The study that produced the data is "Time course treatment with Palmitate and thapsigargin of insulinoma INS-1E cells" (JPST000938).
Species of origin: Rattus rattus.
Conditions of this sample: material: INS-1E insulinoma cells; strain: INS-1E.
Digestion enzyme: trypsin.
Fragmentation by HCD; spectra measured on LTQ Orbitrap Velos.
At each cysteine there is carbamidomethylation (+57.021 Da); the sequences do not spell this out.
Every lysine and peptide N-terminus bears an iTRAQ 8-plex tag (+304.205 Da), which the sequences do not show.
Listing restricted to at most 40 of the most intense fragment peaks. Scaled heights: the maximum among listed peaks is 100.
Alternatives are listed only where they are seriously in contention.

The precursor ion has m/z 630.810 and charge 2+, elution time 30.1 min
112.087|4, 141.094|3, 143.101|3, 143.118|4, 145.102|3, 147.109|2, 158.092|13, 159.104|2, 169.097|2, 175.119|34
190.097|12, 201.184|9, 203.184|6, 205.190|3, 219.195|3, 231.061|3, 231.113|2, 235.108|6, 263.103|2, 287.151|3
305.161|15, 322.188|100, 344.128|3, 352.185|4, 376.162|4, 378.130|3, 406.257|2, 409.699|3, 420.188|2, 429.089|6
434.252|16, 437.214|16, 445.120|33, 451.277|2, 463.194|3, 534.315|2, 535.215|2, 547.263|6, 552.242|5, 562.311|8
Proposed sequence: EQFN[+0.9840]DFR
Estimated probability: 0.99
Modified residues: deamidation on N4
Intensity explained: 66%
Bond coverage: 6 of 6
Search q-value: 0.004
Source protein: Reticulocalbin-1 (Rcn1, D3ZUB0)
Residues the ladder does not order: none
Fragment annotation: 112.087 [imm(R-NH3)]; 158.092 [y1-NH3]; 175.119 [y1]; 231.061 [int. N[+0.9840]D]; 235.108 [int. FN[+0.9840]-CO]; 263.103 [int. FN[+0.9840]]; 305.161 [y2-NH3]; 322.188 [y2]; 378.130 [int. FN[+0.9840]D]; 406.257 [a1]; 420.188 [y3-NH3]; 434.252 [b1]; 437.214 [y3]; 534.315 [a2]; 535.215 [y4-NH3]; 552.242 [y4]; 562.311 [b2]